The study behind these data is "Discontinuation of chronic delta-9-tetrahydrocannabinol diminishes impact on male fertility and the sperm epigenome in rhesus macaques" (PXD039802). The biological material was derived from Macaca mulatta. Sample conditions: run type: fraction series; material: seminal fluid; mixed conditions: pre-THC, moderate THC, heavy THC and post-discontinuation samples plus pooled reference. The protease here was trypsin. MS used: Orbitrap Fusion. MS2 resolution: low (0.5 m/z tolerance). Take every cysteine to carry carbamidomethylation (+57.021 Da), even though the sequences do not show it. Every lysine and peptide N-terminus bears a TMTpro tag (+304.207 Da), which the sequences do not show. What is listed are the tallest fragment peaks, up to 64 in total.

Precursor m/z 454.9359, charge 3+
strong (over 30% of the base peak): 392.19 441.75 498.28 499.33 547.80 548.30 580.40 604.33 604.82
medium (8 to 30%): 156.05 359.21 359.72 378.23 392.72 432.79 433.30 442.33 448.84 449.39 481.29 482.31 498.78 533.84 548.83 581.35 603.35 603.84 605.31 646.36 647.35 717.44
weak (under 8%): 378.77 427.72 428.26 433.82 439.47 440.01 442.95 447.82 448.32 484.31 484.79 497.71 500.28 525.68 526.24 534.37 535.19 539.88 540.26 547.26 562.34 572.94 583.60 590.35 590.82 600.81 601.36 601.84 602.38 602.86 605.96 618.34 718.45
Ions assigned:
156.05: y1 +H
580.40: y5
717.44: y6 +H
359.21: y6++
646.36: b3 +GHF
392.19: b4++ +H
441.75: b5++ +V
498.28: b6++ +I
547.80: b7++ +V
604.33: b8++ +I
618.34: a3
432.79: y7++ or b5-H2O++
481.29: y4 or b2-H2O
581.35: y5 isotope
647.35: b3 isotope
718.45: y6 isotope
Proposed sequence: GHFHVIVIH (99%)
PTMs: only the fixed ones
Calculated mass: 1361.7893 Da
Explained intensity: 48%
Bonds covered: 6 of 8
Observed mass: 1361.786 Da